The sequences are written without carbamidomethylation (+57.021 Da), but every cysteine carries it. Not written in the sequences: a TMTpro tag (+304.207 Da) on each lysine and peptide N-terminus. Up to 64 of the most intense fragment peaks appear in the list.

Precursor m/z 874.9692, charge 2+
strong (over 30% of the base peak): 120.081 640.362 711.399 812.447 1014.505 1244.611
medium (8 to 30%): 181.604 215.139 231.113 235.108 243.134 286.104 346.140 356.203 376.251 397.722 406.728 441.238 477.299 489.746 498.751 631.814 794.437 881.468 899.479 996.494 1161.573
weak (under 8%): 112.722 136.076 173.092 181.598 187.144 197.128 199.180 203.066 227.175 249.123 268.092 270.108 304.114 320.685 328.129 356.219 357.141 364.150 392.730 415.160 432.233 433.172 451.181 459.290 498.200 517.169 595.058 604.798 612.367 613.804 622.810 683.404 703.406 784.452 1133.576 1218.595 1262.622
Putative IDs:
1. ATYATSDFTLLEL	99%
PTMs: only the fixed ones
Elemental formula: C74[13C]7H126N14[15N]2O26
Theoretical neutral mass: 1747.9205 Da
Precursor mass error: +1.9 ppm
Intensity explained: 75%
Backbone bonds with an ion: 9 of 12
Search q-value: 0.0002
From protein: Protease 1 (P15636)
Position in protein: 312-324
Taxon: Achromobacter lyticus
Precursor neutral mass: 1747.924 Da
Termini: one end was not made by the enzyme
Order taken from the database: L10-L13
Fragment ions:
- b1, 376.251
- b2, 477.299
- b3, 640.362
- b4, 711.399
- b5, 812.447
- b6, 899.479
- b7, 1014.505
- b8, 1161.573
- b9, 1262.622
- y2-H2O, 243.134
- y3-H2O, 356.219
- b2-H2O, 459.290
- b5-H2O, 794.437
- b6-H2O, 881.468
- b7-H2O, 996.494
- b9-H2O, 1244.611
- a3, 612.367
- a4, 683.404
- a5, 784.452
- a8, 1133.576
- internal AT, 173.092
- internal TL-CO, 187.144
- internal TL-H2O, 197.128
- internal LL-CO, 199.180
- internal SD, 203.066
- internal TL, 215.139
- internal LL, 227.175
- internal FT-H2O, 231.113
- internal YA, 235.108
- internal FT, 249.123
- internal TSD-H2O, 286.104
- internal TSD, 304.114
- internal DFT-H2O, 346.140
- internal DFT, 364.150
- internal TSDF, 451.181
- imm. F, 120.081
- imm. Y, 136.076

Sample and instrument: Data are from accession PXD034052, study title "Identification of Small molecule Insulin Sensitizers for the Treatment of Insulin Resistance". In terms of species, the sample is from Mus musculus. Recorded for this sample: multiplex: pooled TMTpro-16plex channels of mixed experimental conditions. For digestion, trypsin was used. Recorded with HCD fragmentation (instrument: Orbitrap Eclipse).